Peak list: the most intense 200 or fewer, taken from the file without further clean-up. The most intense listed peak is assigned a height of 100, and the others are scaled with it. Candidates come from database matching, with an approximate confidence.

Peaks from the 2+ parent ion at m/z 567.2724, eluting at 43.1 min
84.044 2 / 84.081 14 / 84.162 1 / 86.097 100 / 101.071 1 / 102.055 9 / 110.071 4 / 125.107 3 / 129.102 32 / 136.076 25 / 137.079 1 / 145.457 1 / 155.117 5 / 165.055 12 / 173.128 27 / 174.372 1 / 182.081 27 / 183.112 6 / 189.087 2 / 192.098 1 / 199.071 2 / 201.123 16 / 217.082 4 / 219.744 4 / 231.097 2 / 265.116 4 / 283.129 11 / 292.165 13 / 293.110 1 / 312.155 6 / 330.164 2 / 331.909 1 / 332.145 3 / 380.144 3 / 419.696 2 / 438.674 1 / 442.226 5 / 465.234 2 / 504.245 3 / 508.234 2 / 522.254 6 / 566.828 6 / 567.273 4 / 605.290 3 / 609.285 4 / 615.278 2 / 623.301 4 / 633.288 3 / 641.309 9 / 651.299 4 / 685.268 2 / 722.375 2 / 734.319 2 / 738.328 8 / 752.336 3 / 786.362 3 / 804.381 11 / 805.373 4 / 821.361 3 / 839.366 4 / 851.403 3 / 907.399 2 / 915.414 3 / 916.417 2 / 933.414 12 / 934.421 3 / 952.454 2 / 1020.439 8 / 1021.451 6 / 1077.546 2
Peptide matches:
1. LSEYKTETY (0.99)
Mods: none; Calculated monoisotopic mass: 1132.5288 Da; Precursor error: +1.3 ppm; Share of listed intensity explained: 72%; Bonds covered: 7 of 8; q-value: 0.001; Taxon: Homo sapiens; Neutral mass: 1132.530 Da
Peak labels:
86.097 → L/I immonium
173.128 → a2
182.081 → y1
136.076 → Y immonium
201.123 → b2
84.081 → K-NH3 immonium
292.165 → YK internal
933.414 → y7
283.129 → y2
804.381 → y6
641.309 → y5
102.055 → E immonium
1020.439 → y8
183.112 → b2-H2O
1021.451 → y8 iso1
522.254 → EYKT internal
312.155 → b3-H2O
265.116 → y2-H2O
623.301 → y5-H2O
217.082 → SE internal
380.144 → SEY internal
915.414 → y7-H2O
786.362 → y6-H2O
851.403 → b7
332.145 → TET internal
934.421 → y7 iso1
189.087 → SE-CO internal
952.454 → b8
84.044 → E-H2O immonium
722.375 → b6
916.417 → y7-H2O iso1
231.097 → TE internal
330.164 → b3
508.234 → SEYK internal
199.071 → SE-H2O internal
293.110 → EY internal
137.079 → Y immonium iso1

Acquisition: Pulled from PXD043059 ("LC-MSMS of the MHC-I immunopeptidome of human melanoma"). The sample was obtained from Homo sapiens. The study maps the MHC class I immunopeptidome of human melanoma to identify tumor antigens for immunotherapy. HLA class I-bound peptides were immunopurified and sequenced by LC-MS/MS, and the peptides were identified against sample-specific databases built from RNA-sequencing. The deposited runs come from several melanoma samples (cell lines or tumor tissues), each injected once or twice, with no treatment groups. Experimental condition: extract: MHC class I immunoprecipitated peptides. Undigested sample; no protease applied. The spectra were recorded on orbitrap.